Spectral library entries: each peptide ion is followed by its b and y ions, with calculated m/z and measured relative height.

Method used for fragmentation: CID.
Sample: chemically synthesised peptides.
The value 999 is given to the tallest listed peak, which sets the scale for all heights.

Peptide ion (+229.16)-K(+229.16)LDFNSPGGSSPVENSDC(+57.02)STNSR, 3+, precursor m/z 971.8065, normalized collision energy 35
MZ=294.218, ab=20, annotation=b1^2
MZ=350.760, ab=30, annotation=b2^2
MZ=376.194, ab=70, annotation=y3
MZ=408.273, ab=759, annotation=b3^2
MZ=463.685, ab=20, annotation=y8^2
MZ=477.242, ab=50, annotation=y4
MZ=481.807, ab=70, annotation=b4^2
MZ=520.707, ab=40, annotation=y9^2
MZ=587.428, ab=30, annotation=b1
MZ=630.871, ab=60, annotation=b7^2
MZ=634.762, ab=10, annotation=y11^2
MZ=683.289, ab=10, annotation=y12^2
MZ=687.893, ab=20, annotation=b9^2
MZ=700.512, ab=70, annotation=b2
MZ=724.304, ab=40, annotation=y6
MZ=726.805, ab=70, annotation=y13^2
MZ=731.409, ab=400, annotation=b10^2
MZ=770.321, ab=20, annotation=y14^2
MZ=798.831, ab=30, annotation=y15^2
MZ=815.539, ab=330, annotation=b3
MZ=823.451, ab=50, annotation=b12^2
MZ=827.342, ab=30, annotation=y16^2
MZ=872.985, ab=350, annotation=b13^2
MZ=919.385, ab=40, annotation=y18^2
MZ=926.363, ab=320, annotation=y8
MZ=937.507, ab=50, annotation=b14^2
MZ=976.406, ab=10, annotation=y19^2
MZ=1038.044, ab=110, annotation=b16^2
MZ=1040.406, ab=559, annotation=y9
MZ=1049.940, ab=10, annotation=y20^2
MZ=1076.651, ab=330, annotation=b5
MZ=1095.558, ab=490, annotation=b17^2
MZ=1163.682, ab=639, annotation=b6
MZ=1169.449, ab=539, annotation=y10
MZ=1175.573, ab=60, annotation=b18^2
MZ=1219.089, ab=30, annotation=b19^2
MZ=1260.735, ab=50, annotation=b7
MZ=1268.517, ab=120, annotation=y11
MZ=1269.613, ab=130, annotation=b20^2
MZ=1317.757, ab=90, annotation=b8
MZ=1365.570, ab=999, annotation=y12
MZ=1370.150, ab=130, annotation=b22^2
MZ=1374.778, ab=80, annotation=b9
MZ=1452.602, ab=240, annotation=y13
MZ=1461.810, ab=100, annotation=b10
MZ=1539.634, ab=90, annotation=y14
MZ=1548.842, ab=220, annotation=b11
MZ=1596.655, ab=60, annotation=y15
MZ=1653.677, ab=90, annotation=y16
MZ=1744.963, ab=20, annotation=b13
MZ=1750.730, ab=270, annotation=y17
MZ=1837.762, ab=40, annotation=y18
MZ=1951.805, ab=20, annotation=y19

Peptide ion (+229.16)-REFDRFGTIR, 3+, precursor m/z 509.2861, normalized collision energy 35
MZ=175.119, ab=260, annotation=y1
MZ=258.161, ab=26, annotation=b2^2
MZ=288.203, ab=52, annotation=y2
MZ=331.695, ab=78, annotation=b3^2
MZ=375.224, ab=999, annotation=y6^2
MZ=386.271, ab=104, annotation=b1
MZ=389.251, ab=389, annotation=y3
MZ=432.738, ab=39, annotation=y7^2
MZ=446.272, ab=156, annotation=y4
MZ=467.259, ab=182, annotation=b5^2
MZ=515.314, ab=78, annotation=b2
MZ=540.793, ab=26, annotation=b6^2
MZ=569.304, ab=39, annotation=b7^2
MZ=570.793, ab=143, annotation=y9^2
MZ=593.341, ab=246, annotation=y5
MZ=619.828, ab=78, annotation=b8^2
MZ=662.382, ab=195, annotation=b3
MZ=676.370, ab=571, annotation=b9^2
MZ=749.442, ab=65, annotation=y6
MZ=777.409, ab=441, annotation=b4
MZ=864.469, ab=39, annotation=y7

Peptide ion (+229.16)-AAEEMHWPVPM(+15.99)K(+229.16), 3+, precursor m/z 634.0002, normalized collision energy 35
MZ=301.207, ab=20, annotation=b1
MZ=310.686, ab=210, annotation=y3^2
MZ=360.220, ab=10, annotation=y4^2
MZ=372.244, ab=10, annotation=b2
MZ=376.276, ab=60, annotation=y1
MZ=408.746, ab=90, annotation=y5^2
MZ=449.718, ab=749, annotation=b6^2
MZ=501.786, ab=280, annotation=y6^2
MZ=523.311, ab=20, annotation=y2
MZ=542.758, ab=999, annotation=b7^2
MZ=570.315, ab=20, annotation=y7^2
MZ=591.284, ab=190, annotation=b8^2
MZ=620.364, ab=450, annotation=y3
MZ=640.818, ab=50, annotation=b9^2
MZ=700.357, ab=10, annotation=y9^2
MZ=719.432, ab=40, annotation=y4
MZ=761.370, ab=230, annotation=b5
MZ=762.862, ab=90, annotation=b11^2
MZ=816.485, ab=649, annotation=y5
MZ=898.429, ab=300, annotation=b6
MZ=1002.564, ab=40, annotation=y6
MZ=1084.508, ab=100, annotation=b7

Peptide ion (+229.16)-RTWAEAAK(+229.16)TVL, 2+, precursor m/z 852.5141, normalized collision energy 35
MZ=386.271, ab=50, annotation=b1
MZ=416.279, ab=10, annotation=y6^2
MZ=659.882, ab=10, annotation=y10^2
MZ=673.398, ab=80, annotation=b3
MZ=686.909, ab=280, annotation=b8^2
MZ=689.476, ab=70, annotation=y4
MZ=737.433, ab=549, annotation=b9^2
MZ=744.435, ab=60, annotation=b4
MZ=760.513, ab=70, annotation=y5
MZ=786.967, ab=999, annotation=b10^2
MZ=831.550, ab=370, annotation=y6
MZ=873.478, ab=220, annotation=b5
MZ=944.515, ab=40, annotation=b6
MZ=960.593, ab=40, annotation=y7
MZ=1015.552, ab=60, annotation=b7
MZ=1031.630, ab=60, annotation=y8
MZ=1217.709, ab=80, annotation=y9
MZ=1318.757, ab=130, annotation=y10
MZ=1372.810, ab=10, annotation=b8

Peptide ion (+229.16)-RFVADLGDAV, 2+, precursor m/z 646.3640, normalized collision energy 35
MZ=361.172, ab=20, annotation=y4
MZ=386.271, ab=10, annotation=b1
MZ=409.740, ab=430, annotation=b5^2
MZ=466.282, ab=30, annotation=b6^2
MZ=474.256, ab=20, annotation=y5
MZ=494.793, ab=30, annotation=b7^2
MZ=533.340, ab=70, annotation=b2
MZ=552.306, ab=999, annotation=b8^2
MZ=587.825, ab=170, annotation=b9^2
MZ=589.283, ab=20, annotation=y6
MZ=703.445, ab=10, annotation=b4
MZ=818.472, ab=70, annotation=b5
MZ=931.556, ab=10, annotation=b6
MZ=1103.605, ab=10, annotation=b8

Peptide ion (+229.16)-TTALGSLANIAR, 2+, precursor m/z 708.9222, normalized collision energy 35
MZ=246.156, ab=40, annotation=y2
MZ=329.206, ab=10, annotation=y6^2
MZ=331.218, ab=290, annotation=b1
MZ=359.240, ab=40, annotation=y3
MZ=432.266, ab=270, annotation=b2
MZ=457.775, ab=20, annotation=y9^2
MZ=473.283, ab=80, annotation=y4
MZ=493.293, ab=10, annotation=y10^2
MZ=503.303, ab=579, annotation=b3
MZ=544.320, ab=150, annotation=y5
MZ=616.387, ab=569, annotation=b4
MZ=657.404, ab=110, annotation=y6
MZ=673.408, ab=250, annotation=b5
MZ=744.436, ab=180, annotation=y7
MZ=760.440, ab=370, annotation=b6
MZ=801.458, ab=999, annotation=y8
MZ=873.524, ab=230, annotation=b7
MZ=914.542, ab=689, annotation=y9
MZ=944.561, ab=310, annotation=b8
MZ=985.579, ab=529, annotation=y10
MZ=1058.604, ab=420, annotation=b9
MZ=1086.627, ab=799, annotation=y11
MZ=1171.688, ab=230, annotation=b10
MZ=1242.725, ab=340, annotation=b11

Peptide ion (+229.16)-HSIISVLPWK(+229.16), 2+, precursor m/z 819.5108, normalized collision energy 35
MZ=367.229, ab=100, annotation=b1
MZ=376.276, ab=280, annotation=y1
MZ=436.284, ab=50, annotation=y5^2
MZ=454.261, ab=110, annotation=b2
MZ=490.311, ab=20, annotation=b7^2
MZ=538.837, ab=20, annotation=b8^2
MZ=562.355, ab=120, annotation=y2
MZ=567.345, ab=210, annotation=b3
MZ=631.877, ab=30, annotation=b9^2
MZ=636.400, ab=20, annotation=y9^2
MZ=659.408, ab=999, annotation=y3
MZ=680.429, ab=300, annotation=b4
MZ=767.461, ab=180, annotation=b5
MZ=772.492, ab=430, annotation=y4
MZ=866.530, ab=260, annotation=b6
MZ=871.560, ab=80, annotation=y5
MZ=958.592, ab=330, annotation=y6
MZ=979.614, ab=559, annotation=b7
MZ=1071.676, ab=270, annotation=y7
MZ=1076.667, ab=20, annotation=b8
MZ=1184.760, ab=80, annotation=y8
MZ=1262.746, ab=40, annotation=b9
MZ=1271.792, ab=140, annotation=y9

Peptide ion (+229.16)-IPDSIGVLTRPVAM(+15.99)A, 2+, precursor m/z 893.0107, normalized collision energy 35
MZ=343.254, ab=500, annotation=b1
MZ=504.249, ab=28, annotation=y5
MZ=555.334, ab=666, annotation=b3
MZ=641.390, ab=111, annotation=b10^2
MZ=642.366, ab=83, annotation=b4
MZ=660.350, ab=28, annotation=y6
MZ=689.916, ab=55, annotation=b11^2
MZ=721.887, ab=55, annotation=y14^2
MZ=739.451, ab=55, annotation=b12^2
MZ=755.450, ab=83, annotation=b5
MZ=761.397, ab=55, annotation=y7
MZ=774.969, ab=111, annotation=b13^2
MZ=812.472, ab=83, annotation=b6
MZ=848.487, ab=194, annotation=b14^2
MZ=874.482, ab=111, annotation=y8
MZ=911.540, ab=83, annotation=b7
MZ=1024.624, ab=83, annotation=b8
MZ=1030.571, ab=139, annotation=y10
MZ=1125.672, ab=28, annotation=b9
MZ=1143.655, ab=28, annotation=y11
MZ=1230.688, ab=527, annotation=y12
MZ=1281.773, ab=55, annotation=b10
MZ=1378.826, ab=749, annotation=b11
MZ=1442.767, ab=999, annotation=y14

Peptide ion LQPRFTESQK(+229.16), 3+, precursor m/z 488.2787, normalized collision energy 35
MZ=242.150, ab=100, annotation=b2
MZ=248.156, ab=10, annotation=b4^2
MZ=296.187, ab=10, annotation=y3^2
MZ=376.276, ab=50, annotation=y1
MZ=436.735, ab=10, annotation=b7^2
MZ=480.251, ab=30, annotation=b8^2
MZ=504.334, ab=10, annotation=y2
MZ=544.280, ab=20, annotation=b9^2
MZ=591.366, ab=10, annotation=y3
MZ=611.343, ab=999, annotation=y8^2